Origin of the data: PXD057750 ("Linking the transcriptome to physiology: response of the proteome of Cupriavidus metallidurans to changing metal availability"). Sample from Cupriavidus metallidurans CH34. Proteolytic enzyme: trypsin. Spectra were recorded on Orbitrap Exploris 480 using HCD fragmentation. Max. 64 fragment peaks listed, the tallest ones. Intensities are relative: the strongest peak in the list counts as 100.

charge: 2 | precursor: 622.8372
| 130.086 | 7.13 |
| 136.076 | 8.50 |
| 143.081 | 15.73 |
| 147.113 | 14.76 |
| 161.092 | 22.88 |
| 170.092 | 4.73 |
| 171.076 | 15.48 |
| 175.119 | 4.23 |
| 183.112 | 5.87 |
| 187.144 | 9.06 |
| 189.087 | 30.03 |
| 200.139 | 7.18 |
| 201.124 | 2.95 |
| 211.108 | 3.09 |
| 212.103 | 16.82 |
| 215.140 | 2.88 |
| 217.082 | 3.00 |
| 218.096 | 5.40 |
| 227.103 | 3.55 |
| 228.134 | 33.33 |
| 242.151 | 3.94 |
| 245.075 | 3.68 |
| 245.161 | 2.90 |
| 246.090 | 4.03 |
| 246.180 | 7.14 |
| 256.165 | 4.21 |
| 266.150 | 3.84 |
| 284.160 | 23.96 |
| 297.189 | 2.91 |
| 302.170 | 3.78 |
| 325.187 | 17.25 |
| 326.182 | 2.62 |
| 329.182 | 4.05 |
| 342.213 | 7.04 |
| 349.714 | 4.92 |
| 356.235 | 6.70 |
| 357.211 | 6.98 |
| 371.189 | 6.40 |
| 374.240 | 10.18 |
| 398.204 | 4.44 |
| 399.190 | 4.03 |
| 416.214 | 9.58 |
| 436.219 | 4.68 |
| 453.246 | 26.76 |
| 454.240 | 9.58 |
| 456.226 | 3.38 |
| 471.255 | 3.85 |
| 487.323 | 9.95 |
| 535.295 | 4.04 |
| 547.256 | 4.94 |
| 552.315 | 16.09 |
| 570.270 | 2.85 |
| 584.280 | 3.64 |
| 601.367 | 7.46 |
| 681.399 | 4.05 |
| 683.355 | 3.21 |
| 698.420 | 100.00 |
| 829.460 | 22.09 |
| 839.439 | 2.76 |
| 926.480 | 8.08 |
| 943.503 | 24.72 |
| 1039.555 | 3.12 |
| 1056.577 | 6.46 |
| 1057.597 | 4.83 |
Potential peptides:
1) STLNMPNLQVK, probability 0.99
PTMs: none
Formula: C53H93N15O17S
Mass error: +0.3 ppm
Intensity explained: 79%
Bond coverage: 9 of 10
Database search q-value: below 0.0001
Organism: Cupriavidus metallidurans
Order not shown by the fragments: S1-T2
Identified fragments: y1 at 147.113, y2 at 246.180, y3 at 374.240, y4 at 487.323, y5 at 601.367, y6 at 698.420, y6^2 at 349.714, y7 at 829.460, y8 at 943.503, y9 at 1056.577, b2 at 189.087, b3 at 302.170, b4 at 416.214, b5 at 547.256, y1-17 at 130.086, y3-17 at 357.211, y6-17 at 681.399, y8-17 at 926.480, y9-17 at 1039.555, b2-18 at 171.076, b3-18 at 284.160, b4-18 at 398.204, b4-17 at 399.190, a2 at 161.092, internal TL-28 at 187.144, internal LN-28 at 200.139, internal PN at 212.103, internal TL at 215.140, internal NM-28 at 218.096, internal LN at 228.134, internal LQ at 242.151, internal NM at 246.090, internal PNL at 325.187, internal TLN at 329.182, internal PNLQ at 453.246, internal LNMP at 456.226, internal PNLQV at 552.315